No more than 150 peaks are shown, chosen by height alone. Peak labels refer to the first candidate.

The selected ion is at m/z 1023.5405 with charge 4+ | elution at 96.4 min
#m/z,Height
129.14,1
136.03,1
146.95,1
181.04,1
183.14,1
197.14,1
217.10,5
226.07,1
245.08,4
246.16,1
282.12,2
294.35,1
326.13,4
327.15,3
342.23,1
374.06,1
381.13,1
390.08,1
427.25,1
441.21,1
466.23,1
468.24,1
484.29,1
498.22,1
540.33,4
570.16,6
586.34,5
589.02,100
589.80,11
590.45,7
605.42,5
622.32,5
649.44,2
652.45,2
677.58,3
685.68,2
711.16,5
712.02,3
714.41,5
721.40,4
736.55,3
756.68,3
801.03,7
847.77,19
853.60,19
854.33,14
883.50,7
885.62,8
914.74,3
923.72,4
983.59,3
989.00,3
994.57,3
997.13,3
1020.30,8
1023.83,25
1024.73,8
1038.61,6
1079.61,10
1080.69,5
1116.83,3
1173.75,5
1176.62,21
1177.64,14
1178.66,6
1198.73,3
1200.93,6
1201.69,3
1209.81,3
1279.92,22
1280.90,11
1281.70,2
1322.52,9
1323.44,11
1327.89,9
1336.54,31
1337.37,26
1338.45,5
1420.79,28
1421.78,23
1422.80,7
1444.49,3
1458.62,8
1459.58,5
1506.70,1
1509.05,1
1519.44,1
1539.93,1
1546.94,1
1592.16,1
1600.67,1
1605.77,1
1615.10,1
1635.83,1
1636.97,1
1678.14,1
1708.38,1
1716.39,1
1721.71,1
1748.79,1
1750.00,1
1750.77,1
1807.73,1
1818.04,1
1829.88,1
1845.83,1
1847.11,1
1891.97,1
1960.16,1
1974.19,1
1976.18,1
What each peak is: y11^2 = 540.33; y12^2 = 589.02; b11^2 = 605.42; b13^2 = 677.58; b7-NH3 = 714.41; y8 = 736.55; b25-H2O^3 or b25-NH3^3 = 847.77; b25^3 = 853.60; y9 = 883.50; y11 = 1079.61; y11 M+1 = 1080.69; y12 = 1176.62; y12 M+1 = 1177.64; b23^2 = 1200.93; b25^2 = 1279.92; b26^2 = 1336.54; y14 = 1420.79; y14 M+1 = 1421.78; b28^2 = 1458.62
Proposed sequence: TEGSSLRDLLHSGPGKLPQTPLDTGIPFPPVFSTSSAGVK [highly likely, 90%]
PTMs: none
Molecular formula: C183H292N48O58
Calculated monoisotopic mass: 4090.1375 Da
Mass error: -1.1 ppm
Protein's organism: Homo sapiens

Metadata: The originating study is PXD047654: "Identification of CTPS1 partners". Derived from Homo sapiens. Digestion of the proteins employed trypsin. For these measurements the instrument was Orbitrap Fusion and fragmentation was done by HCD. Low-resolution MS/MS; allow 0.5 m/z on fragment masses.